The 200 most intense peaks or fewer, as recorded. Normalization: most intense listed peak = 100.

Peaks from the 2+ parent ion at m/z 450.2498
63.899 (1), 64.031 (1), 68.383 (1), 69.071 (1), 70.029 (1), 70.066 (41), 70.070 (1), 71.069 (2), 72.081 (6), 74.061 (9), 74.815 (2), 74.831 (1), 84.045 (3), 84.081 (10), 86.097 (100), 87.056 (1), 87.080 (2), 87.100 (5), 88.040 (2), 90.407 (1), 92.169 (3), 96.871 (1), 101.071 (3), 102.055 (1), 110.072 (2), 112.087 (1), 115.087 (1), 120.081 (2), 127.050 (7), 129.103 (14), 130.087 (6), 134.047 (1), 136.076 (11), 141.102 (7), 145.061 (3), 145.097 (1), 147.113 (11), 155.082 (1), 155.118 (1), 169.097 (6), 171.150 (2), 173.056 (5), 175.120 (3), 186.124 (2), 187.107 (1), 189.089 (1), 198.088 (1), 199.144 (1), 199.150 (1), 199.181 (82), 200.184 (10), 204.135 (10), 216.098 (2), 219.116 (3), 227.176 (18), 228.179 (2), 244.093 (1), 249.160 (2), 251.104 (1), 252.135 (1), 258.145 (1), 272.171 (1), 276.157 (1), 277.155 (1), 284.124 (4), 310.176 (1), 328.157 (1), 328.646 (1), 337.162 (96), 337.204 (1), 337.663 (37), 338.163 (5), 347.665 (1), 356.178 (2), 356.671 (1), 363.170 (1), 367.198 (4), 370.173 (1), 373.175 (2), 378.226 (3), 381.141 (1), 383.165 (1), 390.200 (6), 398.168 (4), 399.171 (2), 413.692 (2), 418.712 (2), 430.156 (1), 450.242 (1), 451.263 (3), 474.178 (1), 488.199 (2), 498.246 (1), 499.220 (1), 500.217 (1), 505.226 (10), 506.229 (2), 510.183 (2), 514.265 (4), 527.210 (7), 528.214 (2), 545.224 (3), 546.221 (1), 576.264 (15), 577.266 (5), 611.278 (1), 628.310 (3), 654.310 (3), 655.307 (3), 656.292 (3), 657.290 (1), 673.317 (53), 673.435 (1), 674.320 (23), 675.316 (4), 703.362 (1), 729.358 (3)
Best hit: LIPADNEK [99%]
Mods: none; Molecular formula: C39H66N10O14; Calculated mass: 898.4760 Da; Mass error: +10.1 ppm; Share of listed intensity explained: 80%; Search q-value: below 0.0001; Organism: Mus musculus
Fragment matches:
- 86.097: imm(L/I)
- 337.162: y6^2+
- 199.181: a2
- 673.317: y6
- 70.066: imm(P)
- 337.663: y6^2+ iso1
- 674.320: y6 iso1
- 227.176: b2
- 576.264: y5
- 129.103: y1-18
- 147.113: y1
- 200.184: a2 iso1
- 84.081: imm(K-17)
- 505.226: y4
- 141.102: PA-28 internal
- 527.210: PADNE internal
- 169.097: PA internal
- 130.087: y1-17
- 390.200: y3
- 577.266: y5 iso1
- 338.163: y6^2+ iso2
- 87.100: imm(L/I) iso1
- 398.168: PADN internal
- 284.124: PAD internal
- 84.045: imm(E-18)
- 656.292: y6-17
- 228.179: b2 iso1
- 216.098: NE-28 internal
- 71.069: imm(P) iso1
- 506.229: y4 iso1
- 488.199: y4-17
- 373.175: y3-17
- 88.040: imm(D)
- 399.171: PADN internal iso1
- 528.214: PADNE internal iso1
- 276.157: y2
- 87.056: imm(N)
- 102.055: imm(E)
- 657.290: y6-17 iso1
- 430.156: ADNE internal
- 328.157: y6-18^2+
- 258.145: y2-18
- 244.093: NE internal
- 328.646: y6-17^2+

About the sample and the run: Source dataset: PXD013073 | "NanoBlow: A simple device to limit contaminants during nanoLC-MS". Organism(s): Mus musculus. Experimental condition: material: brain tryptic digest; dose: 100 ng peptide injected. Digestion of the proteins employed trypsin. The mass spectrometer used was Q Exactive, with HCD as the fragmentation method.